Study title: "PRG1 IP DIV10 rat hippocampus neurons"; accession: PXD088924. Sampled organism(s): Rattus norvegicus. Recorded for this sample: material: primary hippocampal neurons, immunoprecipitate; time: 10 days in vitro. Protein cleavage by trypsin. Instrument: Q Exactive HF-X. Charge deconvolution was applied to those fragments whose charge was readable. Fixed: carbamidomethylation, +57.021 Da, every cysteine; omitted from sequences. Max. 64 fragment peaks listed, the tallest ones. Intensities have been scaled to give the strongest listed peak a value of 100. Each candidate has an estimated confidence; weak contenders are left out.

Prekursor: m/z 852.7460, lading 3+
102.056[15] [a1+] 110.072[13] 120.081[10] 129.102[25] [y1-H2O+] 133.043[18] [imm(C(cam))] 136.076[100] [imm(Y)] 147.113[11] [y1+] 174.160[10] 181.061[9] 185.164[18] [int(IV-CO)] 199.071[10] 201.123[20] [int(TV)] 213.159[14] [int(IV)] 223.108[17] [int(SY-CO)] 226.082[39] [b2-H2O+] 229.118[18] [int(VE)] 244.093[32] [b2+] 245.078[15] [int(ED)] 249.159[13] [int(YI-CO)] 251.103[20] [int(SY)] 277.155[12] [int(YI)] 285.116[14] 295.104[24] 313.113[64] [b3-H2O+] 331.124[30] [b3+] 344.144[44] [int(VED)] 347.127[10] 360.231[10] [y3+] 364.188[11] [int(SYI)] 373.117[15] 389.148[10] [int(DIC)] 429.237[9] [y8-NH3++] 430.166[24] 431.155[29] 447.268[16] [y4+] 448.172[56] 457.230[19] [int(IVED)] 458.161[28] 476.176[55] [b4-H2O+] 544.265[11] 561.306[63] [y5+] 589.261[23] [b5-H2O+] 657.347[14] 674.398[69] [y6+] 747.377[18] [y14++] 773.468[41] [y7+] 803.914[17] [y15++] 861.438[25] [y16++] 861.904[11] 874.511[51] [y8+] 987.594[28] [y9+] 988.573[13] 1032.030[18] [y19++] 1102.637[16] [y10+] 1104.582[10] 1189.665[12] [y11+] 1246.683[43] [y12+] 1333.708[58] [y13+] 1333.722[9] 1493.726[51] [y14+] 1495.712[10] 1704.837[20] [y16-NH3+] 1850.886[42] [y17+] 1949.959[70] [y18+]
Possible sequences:
1. ENSYIVEDICSGSDLTVINSGRK [secure]
PTMs: only the fixed ones; Molecular formula: C106H174N30O41S; Precursor mass error: -0.5 ppm; Matched intensity: 80%; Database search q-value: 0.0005; From protein: Phospholipid phosphatase-related protein type 4 (Plppr4, G3V864); Observed mass: 2555.216 Da